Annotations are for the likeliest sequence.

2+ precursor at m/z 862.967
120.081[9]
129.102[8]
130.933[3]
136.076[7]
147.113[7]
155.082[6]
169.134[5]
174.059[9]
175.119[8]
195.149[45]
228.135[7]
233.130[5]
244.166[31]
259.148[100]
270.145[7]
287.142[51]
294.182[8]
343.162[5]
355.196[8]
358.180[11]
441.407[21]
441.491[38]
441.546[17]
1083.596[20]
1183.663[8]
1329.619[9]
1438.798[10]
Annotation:
y1 147.113
y2 244.166
y10 1083.596
y14 1438.798
b1 174.059
b2 287.142
b3 358.180
y1-H2O 129.102
y3-H2O 355.196
a2 259.148
int. QV 228.135
int. DIN 343.162
Best match: (ac)-MIAGQVLDINLAAEPK (confidence 0.35); alternatively something else (confidence 0.65)

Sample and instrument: The origin of the sample is Homo sapiens. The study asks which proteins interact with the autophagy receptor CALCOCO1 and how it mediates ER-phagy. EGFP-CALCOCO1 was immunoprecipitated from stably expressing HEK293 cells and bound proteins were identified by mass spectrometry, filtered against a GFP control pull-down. Sample conditions: strain: Flp-In T-REx HEK293; material: cell lysate; genotype: stable expression of EGFP-CALCOCO1; treatment: bait: EGFP-CALCOCO1; extract: GFP immunoprecipitate. The protease used was trypsin. The spectra come from Q Exactive, and fragmentation was by HCD.